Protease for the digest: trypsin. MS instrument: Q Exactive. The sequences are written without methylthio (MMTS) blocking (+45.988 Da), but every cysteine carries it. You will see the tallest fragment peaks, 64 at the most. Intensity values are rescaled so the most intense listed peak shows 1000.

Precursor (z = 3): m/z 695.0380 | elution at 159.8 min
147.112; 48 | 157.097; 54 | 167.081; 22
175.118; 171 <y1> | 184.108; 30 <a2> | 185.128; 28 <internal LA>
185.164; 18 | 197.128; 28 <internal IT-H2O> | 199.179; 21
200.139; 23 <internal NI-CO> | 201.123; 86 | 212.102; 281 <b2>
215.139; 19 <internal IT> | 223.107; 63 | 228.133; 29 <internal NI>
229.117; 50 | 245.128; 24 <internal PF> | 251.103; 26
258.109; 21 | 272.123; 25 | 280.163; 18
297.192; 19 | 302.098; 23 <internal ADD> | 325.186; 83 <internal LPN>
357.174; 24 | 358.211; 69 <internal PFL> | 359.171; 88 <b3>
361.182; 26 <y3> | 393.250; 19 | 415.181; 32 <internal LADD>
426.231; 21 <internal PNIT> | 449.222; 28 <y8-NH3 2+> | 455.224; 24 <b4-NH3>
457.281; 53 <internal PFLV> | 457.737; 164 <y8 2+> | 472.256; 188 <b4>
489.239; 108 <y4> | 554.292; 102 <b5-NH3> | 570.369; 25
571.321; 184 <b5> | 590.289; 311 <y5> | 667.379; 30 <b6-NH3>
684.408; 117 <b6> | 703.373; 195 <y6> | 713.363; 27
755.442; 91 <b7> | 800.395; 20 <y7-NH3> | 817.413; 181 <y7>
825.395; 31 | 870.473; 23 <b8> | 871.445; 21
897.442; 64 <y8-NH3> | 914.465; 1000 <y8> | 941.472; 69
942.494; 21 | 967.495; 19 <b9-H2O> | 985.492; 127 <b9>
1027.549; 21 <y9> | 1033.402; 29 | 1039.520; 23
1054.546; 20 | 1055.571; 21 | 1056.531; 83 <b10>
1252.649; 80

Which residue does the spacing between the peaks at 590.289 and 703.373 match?
Measured gap 113.084 versus residue mass 113.084: a match to leucine or isoleucine (L/I).

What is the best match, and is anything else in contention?
NPFLVLADDALPNITQADR - 0.90

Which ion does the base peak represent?
m/z 914.465, ion y8, the last 8 residues (PNITQADR), charge 1+.